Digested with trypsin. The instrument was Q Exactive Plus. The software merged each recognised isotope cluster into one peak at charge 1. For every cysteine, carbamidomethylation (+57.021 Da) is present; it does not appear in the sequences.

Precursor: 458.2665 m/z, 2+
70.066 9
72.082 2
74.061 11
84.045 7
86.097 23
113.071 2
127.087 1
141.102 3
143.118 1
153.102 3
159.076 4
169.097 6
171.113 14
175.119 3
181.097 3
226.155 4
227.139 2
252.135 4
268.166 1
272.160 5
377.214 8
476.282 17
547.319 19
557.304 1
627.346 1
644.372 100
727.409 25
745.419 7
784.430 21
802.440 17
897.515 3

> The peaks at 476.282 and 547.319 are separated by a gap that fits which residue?
A difference of 71.037 is observed; it matches alanine (A), residue mass 71.037.

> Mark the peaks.
ion	m/z
imm P	70.066
imm V	72.082
imm T	74.061
imm L/I	86.097
int. PA-28	141.102
a2	143.118
b2-18	153.102
int. GT	159.076
int. PA	169.097
b2	171.113
y1	175.119
int. PAV	268.166
b3	272.160
y3	377.214
y4	476.282
y5	547.319
y6-17	627.346
y6	644.372
y7-18	727.409
y7	745.419
y8-18	784.430
y8	802.440

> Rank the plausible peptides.
IGTPAVTTR
How sure: high
Not ruled out: nothing close

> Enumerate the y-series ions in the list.
y1, y3, y4, y5, y6, y7 and y8.